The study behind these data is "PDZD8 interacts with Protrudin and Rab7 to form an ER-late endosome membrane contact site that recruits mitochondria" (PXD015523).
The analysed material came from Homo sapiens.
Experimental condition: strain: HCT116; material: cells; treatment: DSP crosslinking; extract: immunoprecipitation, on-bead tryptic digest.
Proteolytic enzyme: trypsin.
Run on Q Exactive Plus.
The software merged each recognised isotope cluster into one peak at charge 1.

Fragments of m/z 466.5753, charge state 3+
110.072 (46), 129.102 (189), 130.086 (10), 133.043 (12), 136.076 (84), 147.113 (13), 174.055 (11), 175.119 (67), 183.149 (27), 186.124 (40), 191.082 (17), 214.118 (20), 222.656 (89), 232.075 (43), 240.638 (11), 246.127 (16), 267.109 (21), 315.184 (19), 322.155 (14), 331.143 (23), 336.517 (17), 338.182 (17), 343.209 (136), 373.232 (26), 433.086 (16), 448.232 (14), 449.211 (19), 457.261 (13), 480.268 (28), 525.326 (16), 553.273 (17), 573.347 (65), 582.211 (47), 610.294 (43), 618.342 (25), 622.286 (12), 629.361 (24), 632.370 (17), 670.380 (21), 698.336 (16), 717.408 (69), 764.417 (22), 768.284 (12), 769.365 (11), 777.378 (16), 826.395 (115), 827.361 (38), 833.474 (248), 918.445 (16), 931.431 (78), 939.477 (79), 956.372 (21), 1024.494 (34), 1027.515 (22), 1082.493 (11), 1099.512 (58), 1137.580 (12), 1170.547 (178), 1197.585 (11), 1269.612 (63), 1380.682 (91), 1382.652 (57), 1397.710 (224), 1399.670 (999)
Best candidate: KVAC(cam)IGAW(diox)HPAR (prob. 90%)
Modifications: carbamidomethylation on C4 and dioxidation on W8
Calculated monoisotopic mass: 1396.7034 Da
Mass error: +0.5 ppm
Bonds covered: 9 of 11
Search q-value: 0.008
Precursor neutral mass: 1396.704 Da
Stretches of unproven order: G6-A7, P10-A11
Peak labels: 110.072 = immonium H; 133.043 = immonium C(cam); 175.119 = y1+; 240.638 = y4++; 331.143 = internal VAC(cam); 343.209 = y3+; 480.268 = y4+; 698.336 = y5+; 826.395 = y7+; 918.445 = b8+; 939.477 = y8+; 1082.493 = y9-NH3+; 1099.512 = y9+; 1170.547 = y10+; 1269.612 = y11+; 1397.710 = precursor+